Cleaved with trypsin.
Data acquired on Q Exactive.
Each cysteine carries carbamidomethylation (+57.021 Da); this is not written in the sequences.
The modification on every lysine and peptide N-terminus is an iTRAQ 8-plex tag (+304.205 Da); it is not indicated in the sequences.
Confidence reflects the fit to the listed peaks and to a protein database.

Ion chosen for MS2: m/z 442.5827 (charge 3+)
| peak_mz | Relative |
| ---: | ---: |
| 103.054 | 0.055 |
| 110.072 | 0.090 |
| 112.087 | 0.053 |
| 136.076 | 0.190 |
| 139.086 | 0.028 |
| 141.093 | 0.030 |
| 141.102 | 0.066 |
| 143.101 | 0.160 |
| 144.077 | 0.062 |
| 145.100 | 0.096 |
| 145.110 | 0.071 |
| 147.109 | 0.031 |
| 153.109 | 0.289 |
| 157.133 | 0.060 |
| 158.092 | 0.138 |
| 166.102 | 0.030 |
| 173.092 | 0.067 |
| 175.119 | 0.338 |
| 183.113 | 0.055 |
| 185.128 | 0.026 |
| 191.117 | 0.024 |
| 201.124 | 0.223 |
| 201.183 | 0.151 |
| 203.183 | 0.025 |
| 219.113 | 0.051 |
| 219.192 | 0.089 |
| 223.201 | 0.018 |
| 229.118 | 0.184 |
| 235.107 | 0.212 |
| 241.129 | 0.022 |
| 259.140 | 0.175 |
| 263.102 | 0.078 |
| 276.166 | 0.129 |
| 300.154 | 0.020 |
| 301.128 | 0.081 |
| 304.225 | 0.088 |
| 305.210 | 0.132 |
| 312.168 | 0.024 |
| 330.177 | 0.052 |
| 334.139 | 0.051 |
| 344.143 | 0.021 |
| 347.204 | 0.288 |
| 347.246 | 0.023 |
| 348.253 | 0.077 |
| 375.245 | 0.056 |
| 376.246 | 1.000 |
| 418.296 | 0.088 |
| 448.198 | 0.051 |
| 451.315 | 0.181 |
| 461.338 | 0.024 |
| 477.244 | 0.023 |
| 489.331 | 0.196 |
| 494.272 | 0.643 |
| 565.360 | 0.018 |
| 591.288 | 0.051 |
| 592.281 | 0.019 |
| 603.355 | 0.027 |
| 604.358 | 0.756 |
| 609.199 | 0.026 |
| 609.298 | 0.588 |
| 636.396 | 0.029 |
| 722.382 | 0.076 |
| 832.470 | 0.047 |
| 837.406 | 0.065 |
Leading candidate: ALDIDFATR
Certainty: near certain
Modified residues: only the fixed ones
Calculated mass: 1324.7294 Da
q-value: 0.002
Observed mass: 1324.726 Da
Peak labels: Imm-R-NH3 at 112.09, y1-NH3 at 158.09, internal AT at 173.09, y1 at 175.12, internal FA-CO at 191.12, internal LD-CO at 201.12, internal FA at 219.11, internal LD at 229.12, internal DF-CO at 235.11, y2-NH3 at 259.14, internal DF at 263.10, y2 at 276.17, intact tag at 305.21, y3-NH3 at 330.18, internal DFA at 334.14, internal DID at 344.14, y3 at 347.20, a1 at 348.25, b1 at 376.25, a2 at 461.34, y4-NH3 at 477.24, b2 at 489.33, y4 at 494.27, y5-H2O at 591.29, b3 at 604.36, y5 at 609.30, y6 at 722.38, b5 at 832.47, y7 at 837.41